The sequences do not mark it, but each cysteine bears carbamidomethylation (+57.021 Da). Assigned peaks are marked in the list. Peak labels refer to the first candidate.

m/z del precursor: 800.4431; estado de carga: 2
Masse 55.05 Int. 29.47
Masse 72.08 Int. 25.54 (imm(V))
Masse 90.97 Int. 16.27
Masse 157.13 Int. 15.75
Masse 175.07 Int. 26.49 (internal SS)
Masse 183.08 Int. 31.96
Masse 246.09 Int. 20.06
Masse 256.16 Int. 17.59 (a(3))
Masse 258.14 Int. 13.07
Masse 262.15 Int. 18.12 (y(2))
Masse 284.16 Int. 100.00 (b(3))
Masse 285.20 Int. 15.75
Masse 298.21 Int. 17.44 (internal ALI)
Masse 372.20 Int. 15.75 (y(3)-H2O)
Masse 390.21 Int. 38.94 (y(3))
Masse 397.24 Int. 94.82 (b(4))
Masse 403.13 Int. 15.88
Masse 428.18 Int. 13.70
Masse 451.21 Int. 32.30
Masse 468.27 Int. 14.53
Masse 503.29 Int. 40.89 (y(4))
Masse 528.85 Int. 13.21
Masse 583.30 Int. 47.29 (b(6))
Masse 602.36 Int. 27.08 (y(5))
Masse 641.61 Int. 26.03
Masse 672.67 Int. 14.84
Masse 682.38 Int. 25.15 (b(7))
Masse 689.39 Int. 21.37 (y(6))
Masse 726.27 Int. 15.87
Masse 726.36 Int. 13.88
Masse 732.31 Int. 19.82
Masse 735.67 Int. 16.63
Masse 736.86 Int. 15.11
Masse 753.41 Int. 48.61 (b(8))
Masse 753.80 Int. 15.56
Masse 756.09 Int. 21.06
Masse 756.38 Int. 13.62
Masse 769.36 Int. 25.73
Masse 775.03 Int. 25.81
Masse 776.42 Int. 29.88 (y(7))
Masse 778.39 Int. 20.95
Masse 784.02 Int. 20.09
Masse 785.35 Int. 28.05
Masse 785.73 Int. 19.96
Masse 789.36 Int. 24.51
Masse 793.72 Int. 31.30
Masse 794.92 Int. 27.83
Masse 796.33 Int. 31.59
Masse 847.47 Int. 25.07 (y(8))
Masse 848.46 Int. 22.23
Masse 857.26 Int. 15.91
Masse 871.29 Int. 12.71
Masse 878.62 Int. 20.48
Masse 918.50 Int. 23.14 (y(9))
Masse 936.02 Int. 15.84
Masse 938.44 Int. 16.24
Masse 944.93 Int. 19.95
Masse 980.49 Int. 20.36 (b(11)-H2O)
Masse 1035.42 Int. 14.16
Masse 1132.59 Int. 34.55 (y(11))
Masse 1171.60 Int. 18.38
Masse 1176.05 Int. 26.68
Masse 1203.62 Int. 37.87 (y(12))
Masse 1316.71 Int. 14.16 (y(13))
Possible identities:
1. [Formyl]-AALIADVAASSVLQSR: 90%
Elemental formula: C68H118N20O24
Theoretical neutral mass: 1598.8628 Da
Explained intensity: 47%
Bond coverage: 12 of 15
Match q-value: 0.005
Precursor neutral mass: 1598.872 Da

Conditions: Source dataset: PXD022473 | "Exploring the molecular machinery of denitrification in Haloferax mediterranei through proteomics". The sample was prepared from Haloferax mediterranei ATCC 33500. The sample: strain: R-4 (ATCC 33500); material: membrane fraction (detergent micelles); genotype: wild type; treatment: anaerobic with 50 mM nitrate (denitrifying); time: 6 days anaerobic incubation; medium: 20% salt water with 0.5% yeast extract; extract: Triton X-100 solubilised membrane proteins; method: reversed-phase peptide LC, positive ESI QTOF, Auto MS/MS. The protease used was trypsin. These are CID spectra.